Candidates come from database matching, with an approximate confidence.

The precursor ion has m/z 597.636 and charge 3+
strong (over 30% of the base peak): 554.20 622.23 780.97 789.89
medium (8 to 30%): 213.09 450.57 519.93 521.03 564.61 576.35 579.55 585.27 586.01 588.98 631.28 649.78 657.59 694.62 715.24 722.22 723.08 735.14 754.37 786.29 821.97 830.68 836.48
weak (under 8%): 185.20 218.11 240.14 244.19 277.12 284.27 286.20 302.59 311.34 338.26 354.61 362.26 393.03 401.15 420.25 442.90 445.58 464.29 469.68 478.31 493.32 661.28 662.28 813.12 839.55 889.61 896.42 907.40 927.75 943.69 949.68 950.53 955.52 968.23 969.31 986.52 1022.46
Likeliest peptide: LVANDKNEATLEMTNK
Est. probability: 99%
Modified residues: none
Molecular formula: C74H127N21O28S
Theoretical neutral mass: 1789.8880 Da
Bond coverage: 9 of 15
From protein: Allophanate hydrolase subunit 2 (NWMN_0686, A0A0H3KF20)
Order not shown by the fragments: N4-E8, T14-K16
Identified fragments: 185.20 (a2); 213.09 (b2); 244.19 (y2-NH3); 362.26 (y3); 442.90 (b8(2+)); 478.31 (b9(2+)); 493.32 (y4); 519.93 (b10-H2O(2+)); 585.27 (b11(2+)); 622.23 (y5); 649.78 (b12(2+)); 715.24 (b13(2+)); 735.14 (y6); 754.37 (y13(2+)); 780.97 (y14-H2O(2+)); 789.89 (y14(2+)); 836.48 (y7); 839.55 (y15(2+)); 907.40 (y8); 955.52 (b9)

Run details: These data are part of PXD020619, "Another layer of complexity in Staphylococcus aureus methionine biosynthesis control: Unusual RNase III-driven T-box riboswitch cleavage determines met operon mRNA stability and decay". Sample origin: Staphylococcus aureus subsp. aureus str. Newman. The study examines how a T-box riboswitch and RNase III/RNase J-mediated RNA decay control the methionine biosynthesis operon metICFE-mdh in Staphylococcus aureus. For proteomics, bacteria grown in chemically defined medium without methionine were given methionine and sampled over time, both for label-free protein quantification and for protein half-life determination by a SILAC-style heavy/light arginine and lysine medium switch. The proteins underwent trypsin digestion. Fragment tolerance: 0.5 m/z.